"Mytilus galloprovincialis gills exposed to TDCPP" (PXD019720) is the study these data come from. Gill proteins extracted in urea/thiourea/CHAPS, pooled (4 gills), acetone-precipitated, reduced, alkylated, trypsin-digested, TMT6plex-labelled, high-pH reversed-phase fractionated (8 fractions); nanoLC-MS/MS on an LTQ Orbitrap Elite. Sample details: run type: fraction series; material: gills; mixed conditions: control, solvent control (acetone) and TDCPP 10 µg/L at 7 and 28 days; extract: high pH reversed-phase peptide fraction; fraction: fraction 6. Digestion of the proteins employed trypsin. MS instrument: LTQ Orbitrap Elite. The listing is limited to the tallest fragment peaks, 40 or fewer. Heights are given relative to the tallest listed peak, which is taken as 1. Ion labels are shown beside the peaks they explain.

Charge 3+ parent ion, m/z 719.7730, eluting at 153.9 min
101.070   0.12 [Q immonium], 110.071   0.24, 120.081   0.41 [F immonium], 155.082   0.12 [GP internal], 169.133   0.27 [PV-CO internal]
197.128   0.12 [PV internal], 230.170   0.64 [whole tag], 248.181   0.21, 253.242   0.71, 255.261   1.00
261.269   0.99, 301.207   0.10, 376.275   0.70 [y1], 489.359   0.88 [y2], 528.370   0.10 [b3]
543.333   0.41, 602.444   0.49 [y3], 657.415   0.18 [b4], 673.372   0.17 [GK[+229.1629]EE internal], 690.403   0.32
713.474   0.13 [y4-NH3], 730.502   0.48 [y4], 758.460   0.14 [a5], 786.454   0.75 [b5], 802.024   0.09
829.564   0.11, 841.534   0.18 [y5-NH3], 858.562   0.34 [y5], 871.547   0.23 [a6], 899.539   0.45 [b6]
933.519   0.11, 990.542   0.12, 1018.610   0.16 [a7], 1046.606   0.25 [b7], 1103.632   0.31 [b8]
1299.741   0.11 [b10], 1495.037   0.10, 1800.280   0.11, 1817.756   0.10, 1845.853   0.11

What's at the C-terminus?
K, that is, lysine.

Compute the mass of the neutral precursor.
2156.297 Da, from (m/z − 1.00728) × 3.

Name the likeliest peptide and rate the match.
IGK[+229.1629]EEIFGPVQQIIK[+229.1629] - very strong, 99%

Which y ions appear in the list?
y1, y2, y3, y4 and y5.

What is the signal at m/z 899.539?
At m/z 899.539: b6, corresponding to the first 6 residues (IGKEEI), charge 1+.

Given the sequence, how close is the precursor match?
Calculation gives m/z 719.7731, hence an error of -0.1 ppm.

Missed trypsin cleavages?
Missed cleavages: 1; C-terminal to K3.